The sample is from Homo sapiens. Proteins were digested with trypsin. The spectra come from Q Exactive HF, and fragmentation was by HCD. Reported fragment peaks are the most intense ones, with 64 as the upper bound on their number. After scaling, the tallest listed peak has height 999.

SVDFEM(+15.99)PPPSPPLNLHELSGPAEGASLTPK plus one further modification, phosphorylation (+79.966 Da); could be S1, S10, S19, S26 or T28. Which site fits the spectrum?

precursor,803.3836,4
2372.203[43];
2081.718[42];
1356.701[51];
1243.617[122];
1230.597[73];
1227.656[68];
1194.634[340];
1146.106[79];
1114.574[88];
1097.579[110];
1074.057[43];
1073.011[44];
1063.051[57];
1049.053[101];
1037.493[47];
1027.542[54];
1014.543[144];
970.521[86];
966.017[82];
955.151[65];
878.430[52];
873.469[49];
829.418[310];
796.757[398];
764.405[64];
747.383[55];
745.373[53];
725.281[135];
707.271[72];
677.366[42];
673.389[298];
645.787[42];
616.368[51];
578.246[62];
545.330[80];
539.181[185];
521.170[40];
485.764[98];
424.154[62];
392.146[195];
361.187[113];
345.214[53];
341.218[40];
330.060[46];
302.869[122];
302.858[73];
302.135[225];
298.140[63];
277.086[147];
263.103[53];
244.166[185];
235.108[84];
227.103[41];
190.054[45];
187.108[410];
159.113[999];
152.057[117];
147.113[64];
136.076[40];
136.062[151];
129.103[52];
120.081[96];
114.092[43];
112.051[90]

With the modification on S10 there is a fit to b2+ at 187.108, b3+ at 302.135 and y24+++ at 829.418; with it on S1 there is not. Localization to S10 is in line with y19++ at 966.017, y20++ at 1014.543 and y12+ at 1114.574; localization to S19 is not. Modification at S10 explains y10++ at 485.764, y7+ at 673.389 and y20++ at 1014.543; modification at S26 does not. The answer is S10, corresponding to SVDFEM(+15.99)PPPS(+79.97)PPLNLHELSGPAEGASLTPK.

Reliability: near certain, 99%
Peaks accounted for: 147.11 y1+; 244.17 y2+; 345.21 y3+; 545.33 y5+; 616.37 y6+; 673.39 y7+; 873.47 y9+; 970.52 y10+; 485.76 y10++; 1027.54 y11+; 1114.57 y12+; 1227.66 y13+; 1356.70 y14+; 747.38 y15++; 966.02 y19++; 1014.54 y20++; 1243.62 y24++; 829.42 y24+++; 878.43 y25+++; 187.11 b2+; 302.14 b3+; 578.25 b5+; 725.28 b6+; 129.10 y1-H2O+; 1049.05 y21-H3PO4++; 1097.58 y22-H3PO4++; 1146.11 y23-H3PO4++; 1194.63 y24-H3PO4++; 707.27 b6-H2O+; 159.11 a2+; 235.11 int DF-CO; 263.10 int DF; 277.09 int EM(+15.99); 298.14 int PAE; 341.22 int LNL; 392.15 int DFE; 424.15 int FEM(+15.99); 539.18 int DFEM(+15.99); 120.08 immonium F